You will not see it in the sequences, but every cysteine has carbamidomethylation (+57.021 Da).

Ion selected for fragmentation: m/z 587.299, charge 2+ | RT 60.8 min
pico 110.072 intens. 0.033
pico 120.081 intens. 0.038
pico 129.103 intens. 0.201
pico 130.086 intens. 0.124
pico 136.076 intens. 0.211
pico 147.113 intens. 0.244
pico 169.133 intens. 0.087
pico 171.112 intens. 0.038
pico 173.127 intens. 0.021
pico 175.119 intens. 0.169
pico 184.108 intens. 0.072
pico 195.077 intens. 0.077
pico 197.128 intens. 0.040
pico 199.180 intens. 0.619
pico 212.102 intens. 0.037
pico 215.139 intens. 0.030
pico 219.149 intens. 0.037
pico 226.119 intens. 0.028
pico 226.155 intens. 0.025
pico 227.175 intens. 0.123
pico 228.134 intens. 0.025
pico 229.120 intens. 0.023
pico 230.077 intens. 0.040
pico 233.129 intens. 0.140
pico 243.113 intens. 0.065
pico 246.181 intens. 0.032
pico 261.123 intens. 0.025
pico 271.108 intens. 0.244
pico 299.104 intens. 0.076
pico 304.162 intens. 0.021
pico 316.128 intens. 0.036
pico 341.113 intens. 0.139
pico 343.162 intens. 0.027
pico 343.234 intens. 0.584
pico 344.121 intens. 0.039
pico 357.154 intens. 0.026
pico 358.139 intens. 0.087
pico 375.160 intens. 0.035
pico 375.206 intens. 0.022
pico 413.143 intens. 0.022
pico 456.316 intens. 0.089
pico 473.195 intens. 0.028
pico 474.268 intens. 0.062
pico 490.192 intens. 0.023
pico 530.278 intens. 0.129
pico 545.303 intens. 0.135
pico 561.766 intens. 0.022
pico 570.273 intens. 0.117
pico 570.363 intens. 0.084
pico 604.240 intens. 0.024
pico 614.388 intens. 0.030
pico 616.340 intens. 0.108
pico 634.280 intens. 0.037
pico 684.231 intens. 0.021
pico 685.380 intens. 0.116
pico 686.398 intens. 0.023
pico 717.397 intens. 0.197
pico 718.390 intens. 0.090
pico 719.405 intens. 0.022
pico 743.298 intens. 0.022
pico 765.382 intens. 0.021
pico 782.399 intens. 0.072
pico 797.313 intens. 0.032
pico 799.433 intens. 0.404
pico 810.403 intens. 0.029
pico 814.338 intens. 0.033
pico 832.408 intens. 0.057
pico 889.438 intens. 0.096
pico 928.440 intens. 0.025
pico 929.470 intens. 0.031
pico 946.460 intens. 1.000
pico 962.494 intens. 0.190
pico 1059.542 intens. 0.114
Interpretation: NPYNDNLPVK (0.99)
Mods: none; Chemical formula: C52H80N14O17; Share of listed intensity explained: 41%; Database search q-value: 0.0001; Neutral mass: 1172.583 Da; Order not shown by the fragments: none
Fragment assignments:
mz,ion
129.103,y1-H2O
130.086,y1-NH3
136.076,imm. Y
147.113,y1
184.108,a2
195.077,b2-NH3
212.102,b2
246.181,y2
343.162,int(DNL)
343.234,y3
344.121,int(NDN)
357.154,b3-H2O
358.139,b3-NH3
375.160,b3
456.316,y4
490.192,int(PYND)
530.278,y9^2+
570.363,y5
604.240,b5
685.380,y6
782.399,y7-NH3
799.433,y7
814.338,b7-NH3
962.494,y8
1059.542,y9

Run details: Protease used: trypsin. Analysis was carried out on Q Exactive.